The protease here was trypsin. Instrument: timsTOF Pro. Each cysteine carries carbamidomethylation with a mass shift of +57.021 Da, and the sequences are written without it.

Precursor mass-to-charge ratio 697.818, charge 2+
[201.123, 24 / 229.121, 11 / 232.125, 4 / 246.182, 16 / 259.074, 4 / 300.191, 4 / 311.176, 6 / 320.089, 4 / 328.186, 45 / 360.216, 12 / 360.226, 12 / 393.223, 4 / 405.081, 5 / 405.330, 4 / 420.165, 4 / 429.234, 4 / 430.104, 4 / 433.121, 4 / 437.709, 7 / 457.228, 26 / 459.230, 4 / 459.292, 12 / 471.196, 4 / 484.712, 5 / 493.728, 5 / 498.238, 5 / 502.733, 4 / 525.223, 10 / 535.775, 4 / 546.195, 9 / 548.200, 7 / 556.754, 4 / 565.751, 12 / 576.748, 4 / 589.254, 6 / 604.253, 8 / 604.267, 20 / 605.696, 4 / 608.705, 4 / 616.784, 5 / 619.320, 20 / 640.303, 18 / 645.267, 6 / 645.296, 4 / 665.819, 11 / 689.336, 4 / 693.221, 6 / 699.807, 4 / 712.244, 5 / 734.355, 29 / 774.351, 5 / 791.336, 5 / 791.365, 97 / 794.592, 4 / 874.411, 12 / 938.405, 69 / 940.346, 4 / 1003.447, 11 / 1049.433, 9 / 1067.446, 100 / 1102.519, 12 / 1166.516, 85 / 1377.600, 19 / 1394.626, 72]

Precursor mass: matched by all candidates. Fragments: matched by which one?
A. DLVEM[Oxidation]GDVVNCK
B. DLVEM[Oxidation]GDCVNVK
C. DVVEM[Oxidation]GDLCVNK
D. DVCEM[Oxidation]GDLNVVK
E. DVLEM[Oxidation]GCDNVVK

B - DLVEM[Oxidation]GDCVNVK.

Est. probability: 0.99
Assignments:
* 201.123 = a2+
* 229.121 = b2+
* 246.182 = y2+
* 300.191 = a3+
* 320.089 = internal M[Oxidation]GD
* 328.186 = b3+
* 360.226 = y3+
* 429.234 = a4+
* 457.228 = b4+
* 459.292 = y4+
* 525.223 = y9-H2O++
* 604.267 = b5+
* 619.320 = y5+
* 640.303 = y11++
* 665.819 = parent-CH4SO++
* 734.355 = y6+
* 774.351 = y7-NH3+
* 791.365 = y7+
* 874.411 = y8-CH4SO+
* 938.405 = y8+
* 1003.447 = y9-CH4SO+
* 1049.433 = y9-H2O+
* 1067.446 = y9+
* 1102.519 = y10-CH4SO+
* 1166.516 = y10+
* 1394.626 = parent+